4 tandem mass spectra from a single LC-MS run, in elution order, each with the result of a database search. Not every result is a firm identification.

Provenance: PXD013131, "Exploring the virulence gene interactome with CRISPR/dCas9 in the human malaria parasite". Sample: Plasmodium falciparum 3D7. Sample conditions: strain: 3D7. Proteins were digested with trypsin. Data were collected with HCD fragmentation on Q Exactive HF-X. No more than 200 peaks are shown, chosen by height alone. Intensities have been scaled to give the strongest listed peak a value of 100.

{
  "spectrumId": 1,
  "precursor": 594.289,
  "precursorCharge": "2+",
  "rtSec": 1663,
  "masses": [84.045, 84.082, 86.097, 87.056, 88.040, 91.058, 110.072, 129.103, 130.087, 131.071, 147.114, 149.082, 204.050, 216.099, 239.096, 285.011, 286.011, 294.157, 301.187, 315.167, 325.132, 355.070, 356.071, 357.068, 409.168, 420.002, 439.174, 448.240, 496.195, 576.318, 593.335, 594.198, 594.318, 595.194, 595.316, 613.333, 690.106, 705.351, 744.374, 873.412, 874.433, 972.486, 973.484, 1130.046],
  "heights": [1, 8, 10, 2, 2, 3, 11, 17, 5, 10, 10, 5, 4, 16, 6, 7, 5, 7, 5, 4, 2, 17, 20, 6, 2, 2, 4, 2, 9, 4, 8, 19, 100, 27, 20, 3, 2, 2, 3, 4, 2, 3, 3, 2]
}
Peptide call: TNVEMSELHK (prob. 0.90)
Modifications: none
Intensity explained: 25%
Bonds covered: 5 of 9
Precursor neutral mass: 1186.563 Da
What each peak is: imm(E-H2O) = 84.045; imm(K-NH3) = 84.082; imm(L/I) = 86.097; imm(N) = 87.056; imm(H) = 110.072; y_1-H2O = 129.103; y_1-NH3 = 130.087; y_1 = 147.114; b_2 = 216.099; b_3 = 315.167; y_5 = 613.333; y_6 = 744.374; y_7 = 873.412; y_8 = 972.486; y_8+i = 973.484

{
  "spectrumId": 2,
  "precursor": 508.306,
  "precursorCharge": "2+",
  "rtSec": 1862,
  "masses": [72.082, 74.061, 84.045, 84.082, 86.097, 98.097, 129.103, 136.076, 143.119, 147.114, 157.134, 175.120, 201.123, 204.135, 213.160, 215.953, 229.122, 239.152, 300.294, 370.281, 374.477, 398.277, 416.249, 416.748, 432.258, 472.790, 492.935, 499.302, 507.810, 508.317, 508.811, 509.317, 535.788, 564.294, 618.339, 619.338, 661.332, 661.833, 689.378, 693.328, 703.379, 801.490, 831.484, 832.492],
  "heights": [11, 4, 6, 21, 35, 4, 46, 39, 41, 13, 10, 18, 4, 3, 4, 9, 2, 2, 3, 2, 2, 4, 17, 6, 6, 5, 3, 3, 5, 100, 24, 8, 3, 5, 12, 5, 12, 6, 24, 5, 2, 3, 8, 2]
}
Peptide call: unknown
Precursor neutral mass: 1014.597 Da

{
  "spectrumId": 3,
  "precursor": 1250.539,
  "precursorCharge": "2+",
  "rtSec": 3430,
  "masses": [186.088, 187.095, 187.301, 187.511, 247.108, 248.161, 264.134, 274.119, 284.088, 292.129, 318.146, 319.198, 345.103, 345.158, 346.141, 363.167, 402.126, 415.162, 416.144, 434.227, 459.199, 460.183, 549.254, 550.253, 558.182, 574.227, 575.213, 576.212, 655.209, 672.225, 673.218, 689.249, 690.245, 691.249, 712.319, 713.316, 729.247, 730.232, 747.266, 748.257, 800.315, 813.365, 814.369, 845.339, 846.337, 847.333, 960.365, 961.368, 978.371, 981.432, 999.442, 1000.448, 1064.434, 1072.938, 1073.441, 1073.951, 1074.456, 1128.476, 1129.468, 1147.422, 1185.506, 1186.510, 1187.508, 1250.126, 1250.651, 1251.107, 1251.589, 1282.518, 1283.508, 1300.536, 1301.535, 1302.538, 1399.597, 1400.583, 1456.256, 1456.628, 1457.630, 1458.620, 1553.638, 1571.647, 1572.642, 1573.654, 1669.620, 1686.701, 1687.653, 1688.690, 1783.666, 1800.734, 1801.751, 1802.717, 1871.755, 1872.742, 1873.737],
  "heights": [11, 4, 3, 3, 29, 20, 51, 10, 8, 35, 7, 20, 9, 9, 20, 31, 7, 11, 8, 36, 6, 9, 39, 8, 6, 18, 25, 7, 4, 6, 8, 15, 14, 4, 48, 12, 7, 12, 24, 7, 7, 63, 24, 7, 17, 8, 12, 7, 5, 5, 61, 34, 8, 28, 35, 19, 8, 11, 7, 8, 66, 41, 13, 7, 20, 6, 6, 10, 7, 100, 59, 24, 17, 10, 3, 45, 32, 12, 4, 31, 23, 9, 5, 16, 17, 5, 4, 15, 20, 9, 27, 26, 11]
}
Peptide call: unknown
Precursor neutral mass: 2499.063 Da

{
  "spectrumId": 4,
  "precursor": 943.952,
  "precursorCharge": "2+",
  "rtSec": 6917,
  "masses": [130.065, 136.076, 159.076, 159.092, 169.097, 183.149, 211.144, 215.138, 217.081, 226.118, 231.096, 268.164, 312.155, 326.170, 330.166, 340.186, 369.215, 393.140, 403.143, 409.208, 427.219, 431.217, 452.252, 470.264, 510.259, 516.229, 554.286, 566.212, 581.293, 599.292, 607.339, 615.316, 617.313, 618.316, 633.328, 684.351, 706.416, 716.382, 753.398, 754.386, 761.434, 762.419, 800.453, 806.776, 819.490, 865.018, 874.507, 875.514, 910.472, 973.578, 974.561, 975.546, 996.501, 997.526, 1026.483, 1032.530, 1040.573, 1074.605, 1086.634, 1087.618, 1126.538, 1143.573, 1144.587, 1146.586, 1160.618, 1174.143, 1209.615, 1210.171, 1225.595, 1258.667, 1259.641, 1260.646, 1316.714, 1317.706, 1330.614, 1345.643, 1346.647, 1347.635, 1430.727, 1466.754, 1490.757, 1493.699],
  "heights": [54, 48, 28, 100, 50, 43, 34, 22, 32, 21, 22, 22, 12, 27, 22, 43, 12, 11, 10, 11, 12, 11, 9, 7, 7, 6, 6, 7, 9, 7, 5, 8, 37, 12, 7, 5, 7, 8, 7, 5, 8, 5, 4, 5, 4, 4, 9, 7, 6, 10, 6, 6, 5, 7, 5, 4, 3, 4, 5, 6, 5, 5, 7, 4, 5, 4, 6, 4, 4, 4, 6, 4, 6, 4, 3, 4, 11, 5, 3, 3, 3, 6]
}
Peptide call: no confident match
Precursor neutral mass: 1885.889 Da